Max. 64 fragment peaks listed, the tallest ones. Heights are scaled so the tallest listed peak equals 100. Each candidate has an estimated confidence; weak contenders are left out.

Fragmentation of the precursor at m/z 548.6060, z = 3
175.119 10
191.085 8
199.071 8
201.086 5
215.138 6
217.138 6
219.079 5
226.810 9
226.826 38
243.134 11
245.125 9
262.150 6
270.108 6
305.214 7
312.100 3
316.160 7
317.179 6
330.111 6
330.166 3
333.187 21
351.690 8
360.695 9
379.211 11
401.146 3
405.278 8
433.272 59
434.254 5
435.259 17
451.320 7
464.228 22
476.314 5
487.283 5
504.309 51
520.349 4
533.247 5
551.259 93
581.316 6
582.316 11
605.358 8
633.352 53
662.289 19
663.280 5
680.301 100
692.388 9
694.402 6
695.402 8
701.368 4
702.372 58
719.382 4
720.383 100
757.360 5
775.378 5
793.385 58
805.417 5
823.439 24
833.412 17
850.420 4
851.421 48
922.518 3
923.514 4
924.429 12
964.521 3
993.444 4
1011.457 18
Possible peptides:
- [+304.2071]-QAESMLESMASR (99%)
PTMs: a TMTpro tag on the N-terminus | Explained intensity: 79% | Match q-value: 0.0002 | Neutral mass: 1642.796 Da | Residues the ladder does not order: none
Interpreted peaks: {"175.119": "y1+", "191.085": "internal SM-CO", "201.086": "internal AE", "215.138": "internal LE-CO", "219.079": "internal SM", "243.134": "internal LE", "245.125": "y2-NH3+", "262.150": "y2+", "305.214": "intact tag", "316.160": "y3-NH3+", "330.166": "internal LES", "333.187": "y3+", "405.278": "a1+", "433.272": "b1+", "464.228": "y4+", "476.314": "a2+", "487.283": "b2-NH3+", "504.309": "b2+", "533.247": "y5-H2O+", "551.259": "y5+", "605.358": "a3+", "633.352": "b3+", "662.289": "y6-H2O+", "663.280": "y6-NH3+", "680.301": "y6+", "692.388": "a4+", "702.372": "b4-H2O+", "720.383": "b4+", "775.378": "y7-H2O+", "793.385": "y7+", "833.412": "b5-H2O+", "851.421": "b5+", "924.429": "y8+", "993.444": "y9-H2O+", "1011.457": "y9+"}

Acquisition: The protein sample was treated with trypsin for digestion. Instrument used: Orbitrap Fusion Lumos.